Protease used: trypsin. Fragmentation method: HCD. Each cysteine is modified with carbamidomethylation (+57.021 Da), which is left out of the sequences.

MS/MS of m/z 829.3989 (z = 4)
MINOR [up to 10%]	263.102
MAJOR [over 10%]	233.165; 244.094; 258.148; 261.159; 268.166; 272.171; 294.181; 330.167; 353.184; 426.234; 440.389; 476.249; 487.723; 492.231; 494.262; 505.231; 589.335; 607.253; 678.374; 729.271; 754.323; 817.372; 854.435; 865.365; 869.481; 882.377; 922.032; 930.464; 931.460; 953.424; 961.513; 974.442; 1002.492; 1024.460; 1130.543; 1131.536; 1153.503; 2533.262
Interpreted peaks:
233.165 → a2
244.094 → int QD
258.148 → y2-H2O
261.159 → b2
263.102 → int DF
330.167 → int SLE
426.234 → int PSQL
492.231 → y4
505.231 → b4
607.253 → y5
754.323 → y6
817.372 → b7
865.365 → y7-NH3
882.377 → y7
930.464 → b8
953.424 → y8
1024.460 → y9
1130.543 → b10
1153.503 → y10
Rank 1: FLEDPSQLAEIQQDFLSSLEAAQFDTDEK, 90%
Mass error: +4.5 ppm | Backbone bonds with an ion: 12 of 28 | Order taken from the database: F1-L2, E3-D4, P5-Q7, A9-E10, I11-L19, T26-K29